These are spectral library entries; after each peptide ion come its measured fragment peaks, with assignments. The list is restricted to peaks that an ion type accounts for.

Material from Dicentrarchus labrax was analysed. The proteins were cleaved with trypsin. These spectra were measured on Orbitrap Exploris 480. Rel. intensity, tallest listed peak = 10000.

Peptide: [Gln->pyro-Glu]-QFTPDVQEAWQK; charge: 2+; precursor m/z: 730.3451
120.081;3081 imm. F
129.102;3281 y1-H2O
130.086;2089 y1-NH3
147.113;3914 y1
159.092;2373 imm. W
185.092;1771 PD-CO internal
213.087;10000 PD internal
228.135;503 VQ internal
231.114;1005 a2
257.163;1405 y2-H2O
258.147;2334 y2-NH3
259.110;913 b2
275.171;2563 y2
312.156;2959 PDV internal
329.148;974 QEA internal
332.162;542 a3
357.176;544 VQE internal
360.156;2710 b3
440.214;1873 PDVQ internal
461.251;2876 y3
515.225;630 QEAW internal
532.288;2974 y4
542.261;1266 y9-NH3++
550.773;6992 y9++
554.224;1962 b5-H2O
569.257;1272 PDVQE internal
572.234;1180 b5
601.296;668 y10++
640.293;1826 PDVQEA internal
643.308;1123 a6
661.331;3403 y5
671.310;897 b6
771.376;1010 y6-H2O
772.365;2866 y6-NH3
789.389;5557 y6
888.458;3838 y7
928.412;530 b8
986.453;610 y8-NH3
1003.483;3774 y8
1100.537;5132 y9
Probability: 99%

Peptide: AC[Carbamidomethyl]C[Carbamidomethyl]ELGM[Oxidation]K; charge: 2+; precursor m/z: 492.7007
129.102;2737 y1-H2O
130.087;785 y1-NH3
133.043;3352 imm. C(cam)
147.113;2213 y1
204.080;4324 a2
230.150;477 y2-CH4SO
232.075;6016 b2
262.086;430 C[Carbamidomethyl]E-CO internal
287.171;2031 y3-CH4SO
290.081;1515 C[Carbamidomethyl]E internal
294.149;1271 y2
321.069;717 C[Carbamidomethyl]C[Carbamidomethyl] internal
351.170;4307 y3
377.167;687 y6++
392.107;497 b3
400.256;2148 y4-CH4SO
403.166;896 C[Carbamidomethyl]EL internal
425.183;2092 y7-CH4SO++
448.174;675 y7-H2O++
450.109;762 C[Carbamidomethyl]C[Carbamidomethyl]E internal
457.182;2700 y7++
460.186;598 C[Carbamidomethyl]ELG internal
464.254;2993 y4
521.147;419 b4
529.297;1810 y5-CH4SO
575.287;642 y5-H2O
593.297;2446 y5
689.329;10000 y6-CH4SO
735.318;373 y6-H2O
736.305;556 y6-NH3
753.327;7793 y6
849.357;747 y7-CH4SO
913.361;632 y7
Probability: 99%

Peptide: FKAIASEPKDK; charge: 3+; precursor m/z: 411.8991
120.081;3906 imm. F
129.102;10000 y1-H2O
130.086;2236 y1-NH3
147.113;2946 y1
244.149;810 y4++
276.172;678 b2
347.210;483 b3
387.704;547 y7++
479.760;727 y9++
487.287;2455 y4
543.820;475 y10++
703.367;883 y6
774.399;2257 y7
Probability: 99%

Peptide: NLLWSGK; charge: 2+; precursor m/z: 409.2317
129.102;1885 y1-H2O
130.086;654 y1-NH3
147.113;1373 y1
159.091;773 imm. W
186.123;279 y2-H2O
199.181;543 LL-CO internal
200.139;10000 a2
204.134;2058 y2
227.176;240 LL internal
228.135;1979 b2
272.175;394 LW-CO internal
273.156;341 y3-H2O
274.120;255 WS internal
291.166;5571 y3
295.670;189 y5++
300.171;683 LW internal
341.218;505 b3
400.723;212 p-NH3++
459.236;331 y4-H2O
460.220;460 y4-NH3
477.246;4832 y4
572.318;263 y5-H2O
590.330;6074 y5
703.420;662 y6
Probability: 99%